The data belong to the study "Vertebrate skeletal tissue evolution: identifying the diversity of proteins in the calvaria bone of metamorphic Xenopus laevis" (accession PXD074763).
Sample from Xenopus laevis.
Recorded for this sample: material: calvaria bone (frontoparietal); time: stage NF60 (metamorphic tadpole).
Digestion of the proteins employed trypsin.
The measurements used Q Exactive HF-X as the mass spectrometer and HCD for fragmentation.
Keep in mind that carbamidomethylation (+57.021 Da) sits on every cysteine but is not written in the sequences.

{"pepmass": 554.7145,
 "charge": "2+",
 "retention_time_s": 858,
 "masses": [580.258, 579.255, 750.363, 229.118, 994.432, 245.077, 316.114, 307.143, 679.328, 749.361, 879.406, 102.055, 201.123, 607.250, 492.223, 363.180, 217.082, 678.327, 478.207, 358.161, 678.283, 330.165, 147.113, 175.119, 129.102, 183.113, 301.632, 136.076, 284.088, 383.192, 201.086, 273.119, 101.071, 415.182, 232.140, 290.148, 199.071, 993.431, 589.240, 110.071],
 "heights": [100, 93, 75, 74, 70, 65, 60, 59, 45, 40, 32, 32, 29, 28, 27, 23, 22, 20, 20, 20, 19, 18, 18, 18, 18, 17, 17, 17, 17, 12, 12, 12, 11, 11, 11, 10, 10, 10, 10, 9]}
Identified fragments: a1 = 102.055 | y1 = 175.119 | y2 = 232.140 | b3-H2O = 284.088 | y3 = 363.180 | y4 = 478.207 | y5-H2O = 589.240 | y5 = 607.250 | y6 = 678.283
Shortlist:
* EGDEAEDMGR: 0.90
Molecular formula: C41H65N13O21S; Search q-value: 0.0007; Precursor neutral mass: 1107.414 Da; Order not fixed by the main ion series: E1-E4
Looks chimeric with: LNEAVSGQCK (2+, m/z 553.27): y1 = 147.113 | y2 = 307.143 | y4 = 492.223 | y5 = 579.255 | y6 = 678.327 | y7 = 749.361